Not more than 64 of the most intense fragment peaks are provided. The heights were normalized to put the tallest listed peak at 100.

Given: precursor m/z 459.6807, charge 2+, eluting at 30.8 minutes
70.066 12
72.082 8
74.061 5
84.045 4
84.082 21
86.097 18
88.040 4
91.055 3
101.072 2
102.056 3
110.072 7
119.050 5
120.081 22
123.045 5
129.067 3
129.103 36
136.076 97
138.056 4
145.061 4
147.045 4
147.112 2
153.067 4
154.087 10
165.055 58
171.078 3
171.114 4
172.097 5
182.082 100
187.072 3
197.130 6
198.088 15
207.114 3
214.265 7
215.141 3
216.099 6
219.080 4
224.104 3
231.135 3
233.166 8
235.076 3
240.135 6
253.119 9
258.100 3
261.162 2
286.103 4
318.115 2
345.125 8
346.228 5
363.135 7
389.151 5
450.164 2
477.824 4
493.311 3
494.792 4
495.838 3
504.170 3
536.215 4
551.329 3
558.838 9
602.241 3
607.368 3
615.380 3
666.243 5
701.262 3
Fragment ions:
y1: 182.082
y2: 253.119
b2: 145.061
b3: 216.099
b4: 363.135
b5: 450.164
b7: 666.243
b3-H2O: 198.088
b4-H2O: 345.125
b7-CH4SO: 602.241
DA internal: 187.072
AM[+15.9949] internal: 219.080
M[+15.9949]S internal: 235.076
imm. T: 74.061
imm. D: 88.040
imm. Y: 136.076
First choice: GSAM[+15.9949]STDAY
Assignment confidence: 0.99
Modified residues: oxidation on M4
Calculated monoisotopic mass: 917.3437 Da
Precursor mass error: +3.5 ppm
Share of listed intensity explained: 44%
Backbone bonds with an ion: 6 of 8
From protein: Synaptosomal-associated protein 29 (SNAP29, O95721)
Location: 181-189
Precursor neutral mass: 917.347 Da

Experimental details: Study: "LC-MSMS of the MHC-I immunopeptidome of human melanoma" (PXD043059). Origin (species): Homo sapiens. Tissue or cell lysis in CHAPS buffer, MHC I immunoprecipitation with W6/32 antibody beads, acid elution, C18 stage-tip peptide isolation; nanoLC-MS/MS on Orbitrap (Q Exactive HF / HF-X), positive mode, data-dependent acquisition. Sample details: extract: MHC class I immunoprecipitated peptides. Which protease was used? None; the peptides were measured undigested.